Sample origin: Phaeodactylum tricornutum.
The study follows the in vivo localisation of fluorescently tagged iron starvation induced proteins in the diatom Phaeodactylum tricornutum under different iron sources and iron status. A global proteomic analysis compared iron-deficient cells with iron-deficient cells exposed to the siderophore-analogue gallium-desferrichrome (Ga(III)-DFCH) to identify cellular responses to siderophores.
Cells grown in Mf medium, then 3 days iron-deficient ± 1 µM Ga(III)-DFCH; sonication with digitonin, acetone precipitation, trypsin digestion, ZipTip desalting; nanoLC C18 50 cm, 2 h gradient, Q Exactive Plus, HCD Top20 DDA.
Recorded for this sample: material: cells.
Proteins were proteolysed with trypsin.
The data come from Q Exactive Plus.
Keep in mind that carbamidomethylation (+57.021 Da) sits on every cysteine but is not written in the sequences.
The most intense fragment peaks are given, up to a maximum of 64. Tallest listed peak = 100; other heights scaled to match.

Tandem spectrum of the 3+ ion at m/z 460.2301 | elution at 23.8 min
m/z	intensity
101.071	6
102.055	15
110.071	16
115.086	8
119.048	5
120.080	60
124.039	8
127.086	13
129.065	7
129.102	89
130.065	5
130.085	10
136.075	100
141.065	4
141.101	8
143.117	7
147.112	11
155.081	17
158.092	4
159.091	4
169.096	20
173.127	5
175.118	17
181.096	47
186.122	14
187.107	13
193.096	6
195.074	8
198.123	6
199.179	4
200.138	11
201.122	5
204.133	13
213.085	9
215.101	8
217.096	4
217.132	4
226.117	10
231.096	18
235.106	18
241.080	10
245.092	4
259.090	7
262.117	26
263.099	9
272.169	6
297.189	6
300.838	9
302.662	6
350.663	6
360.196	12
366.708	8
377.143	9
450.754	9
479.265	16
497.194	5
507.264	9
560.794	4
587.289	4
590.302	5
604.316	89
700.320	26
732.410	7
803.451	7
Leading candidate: EEYGPAKPFGGAR [firm]
Modified residues: none; Elemental formula: C62H91N17O19; Calculated mass: 1377.6677 Da; Error: +0.5 ppm; Backbone bonds with an ion: 9 of 12; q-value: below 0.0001; Taxon: Phaeodactylum tricornutum; Measured neutral mass: 1377.668 Da
Labelled peaks: 175.118: y1, 360.196: y4, 507.264: y5, 604.316: y6, 302.662: y6²⁺, 732.410: y7, 366.708: y7²⁺, 803.451: y8, 450.754: y9²⁺, 479.265: y10²⁺, 560.794: y11²⁺, 259.090: b2, 158.092: y1-NH3, 587.289: y6-NH3, 241.080: b2-H2O, 102.055: a1, 231.096: a2, 101.071: internal-GA-CO, 127.086: internal-GP-CO, 129.065: internal-GA, 141.101: internal-PA-CO, 155.081: internal-GP, 169.096: internal-PA, 200.138: internal-AK, 226.117: internal-GPA, 262.117: internal-FGG, 297.189: internal-PAK, 120.080: F immonium, 136.075: Y immonium